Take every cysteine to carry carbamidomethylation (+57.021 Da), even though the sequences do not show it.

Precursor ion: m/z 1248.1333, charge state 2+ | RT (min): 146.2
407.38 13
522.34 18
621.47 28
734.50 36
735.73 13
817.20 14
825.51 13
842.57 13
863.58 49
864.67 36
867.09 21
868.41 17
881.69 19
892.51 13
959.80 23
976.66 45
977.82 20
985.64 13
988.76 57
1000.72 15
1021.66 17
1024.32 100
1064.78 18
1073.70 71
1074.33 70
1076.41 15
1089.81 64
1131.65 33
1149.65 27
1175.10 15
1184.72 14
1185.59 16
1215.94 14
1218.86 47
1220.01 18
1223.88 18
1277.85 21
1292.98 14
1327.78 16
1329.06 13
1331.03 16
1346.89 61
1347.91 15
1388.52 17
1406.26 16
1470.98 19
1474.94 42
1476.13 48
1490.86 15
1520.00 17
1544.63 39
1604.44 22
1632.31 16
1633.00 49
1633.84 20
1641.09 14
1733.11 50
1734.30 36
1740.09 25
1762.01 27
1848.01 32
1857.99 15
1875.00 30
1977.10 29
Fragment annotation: 407.38: y3; 522.34: y4; 621.47: y5; 734.50: y6; 863.58: y7; 976.66: y8; 1089.81: y9; 1218.86: y10; 1346.89: y11; 1474.94: y12; 1733.11: y14; 867.09: y14++; 1848.01: y15; 988.76: y17++; 1024.32: y18++; 1073.70: y19++; 892.51: b9; 1021.66: b10; 1149.65: b11; 1633.00: b15; 817.20: b15++; 1762.01: b16; 881.69: b16++; 1875.00: b17; 1064.78: y19-H2O++; 1857.99: b17-NH3; 1175.10: b21++ or y21++; 977.82: y8 13C; 1220.01: y10 13C; 1347.91: y11 13C; 1476.13: y12 13C; 1633.84: b15 13C; 1734.30: y14 13C
ID: FSDVAGADEEKQELIEIVDFLK (99%)
Chemical formula: C112H175N25O39
Calculated monoisotopic mass: 2494.2479 Da
Error: +1.7 ppm
Matched intensity: 64%
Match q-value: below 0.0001
From protein: ATP-dependent zinc metalloprotease FtsH (ftsH, A0A0H3KEJ6)
Residues: 164-185
Taxon: Staphylococcus aureus
Order not shown by the fragments: F1-D3, G6-A7, F20-K22

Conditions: The sample material stems from Staphylococcus aureus subsp. aureus str. Newman. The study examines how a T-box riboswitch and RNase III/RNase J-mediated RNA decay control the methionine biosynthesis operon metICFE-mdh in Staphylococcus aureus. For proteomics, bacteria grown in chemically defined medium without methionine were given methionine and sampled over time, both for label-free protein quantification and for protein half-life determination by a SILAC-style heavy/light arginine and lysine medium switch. Experimental condition: strain: Newman; material: cells; medium: chemically defined medium without methionine; treatment: methionine addition after methionine deprivation; dose: 10 mM methionine; time: 240 min after methionine addition; method: Orbitrap Elite, label-free. Digestion enzyme: trypsin. Fragmentation method: CID. Fragment tolerance: 0.5 m/z.